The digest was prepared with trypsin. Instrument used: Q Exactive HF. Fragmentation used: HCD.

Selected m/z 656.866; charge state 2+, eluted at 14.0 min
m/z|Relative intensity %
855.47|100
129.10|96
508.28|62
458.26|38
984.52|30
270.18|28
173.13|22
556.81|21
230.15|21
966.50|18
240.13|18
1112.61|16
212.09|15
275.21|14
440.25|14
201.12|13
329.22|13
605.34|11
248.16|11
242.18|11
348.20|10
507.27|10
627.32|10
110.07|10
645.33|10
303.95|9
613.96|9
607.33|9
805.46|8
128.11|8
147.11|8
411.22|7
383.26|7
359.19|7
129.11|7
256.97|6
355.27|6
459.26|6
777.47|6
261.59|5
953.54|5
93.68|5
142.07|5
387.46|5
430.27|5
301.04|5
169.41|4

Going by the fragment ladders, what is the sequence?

The uncharged mass of the precursor at m/z 656.866 (2+) is 1311.717 Da.

y series read C-terminus first; origin at water plus a proton (19.018):
y1 147.11: +128.09 = K
y2 248.16: +101.05 = T
y3 411.22: +163.06 = Y
y4 508.28: +97.06 = P
y5 645.33: +137.05 = H
y7 855.47: +210.14 = a gap that may be L/I + P (this step gives no order)
y8 984.52: +129.05 = E
y9 1112.61: +128.09 = K
Spacing between the final y ion and MH+: 200.11 = a gap that may be L/I + S, or T + V (this step gives no order)

b series, read from the N-terminus, beginning at a proton (1.007):
b2 201.12: +200.11 = a gap that may be L/I + S, or T + V (this step gives no order)
b3 329.22: +128.10 = K
b4 458.26: +129.04 = E
b? 805.46: +347.20 = residues left unassigned

These steps get as far as [200.11 Da]KE[210.14 Da]HPYTK, leaving the gaps open.

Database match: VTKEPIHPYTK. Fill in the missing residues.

Gap 200.11 -> VT (200.116)
Gap 210.14 -> PI (210.137)
Whole peptide: calculated 1311.719 Da, measured 1311.717.

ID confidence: 0.99
Peaks accounted for:
y1 147.11
y2 248.16
y3 411.22
y4 508.28
y5 645.33
y7 855.47
y8 984.52
y9 1112.61
y9(2+) 556.81
y10(2+) 607.33
b2 201.12
b3 329.22
b4 458.26
b7 805.46
y1-H2O 129.10
y2-H2O 230.15
y5-H2O 627.32
y8-H2O 966.50
b4-H2O 440.25
a2 173.13
a4 430.27
a7 777.47
internal PIH 348.20
internal TKE 359.19
Imm-H 110.07